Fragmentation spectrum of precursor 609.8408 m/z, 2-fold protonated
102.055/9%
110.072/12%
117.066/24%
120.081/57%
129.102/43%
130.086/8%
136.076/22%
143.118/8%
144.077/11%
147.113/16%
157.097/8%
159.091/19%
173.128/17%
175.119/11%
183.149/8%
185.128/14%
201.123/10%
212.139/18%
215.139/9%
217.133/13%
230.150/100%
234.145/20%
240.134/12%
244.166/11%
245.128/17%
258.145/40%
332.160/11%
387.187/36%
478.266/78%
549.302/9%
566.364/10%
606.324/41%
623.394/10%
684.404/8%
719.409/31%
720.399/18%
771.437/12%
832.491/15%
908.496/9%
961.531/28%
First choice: (+57.02)-SLEIIGAPFSK
Probability: 70%
Observed mass: 1217.667 Da
What each peak is: 147.113 is y(1)+, 234.145 is y(2)+, 478.266 is y(4)+, 549.302 is y(5)+, 606.324 is y(6)+, 719.409 is y(7)+, 832.491 is y(8)+, 961.531 is y(9)+, 258.145 is b(2)+, 387.187 is b(3)+, 129.102 is y(1)-H2O+, 130.086 is y(1)-NH3+, 240.134 is b(2)-H2O+, 117.066 is a(1)+, 230.150 is a(2)+, 217.133 is int PF-CO, 245.128 is int PF, 332.160 is int PFS, 102.055 is imm E, 120.081 is imm F

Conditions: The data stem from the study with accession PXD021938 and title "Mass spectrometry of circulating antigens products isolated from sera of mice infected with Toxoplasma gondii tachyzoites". The sample: organism: Mus musculus infected with Toxoplasma gondii; material: serum; treatment: infection with T. gondii RH tachyzoites; time: 60 h post-infection; extract: immunoprecipitation with anti-ESA mouse serum, SDS-PAGE. Proteins were cut into peptides with trypsin. Measurements were performed with Q Exactive HF as the instrument.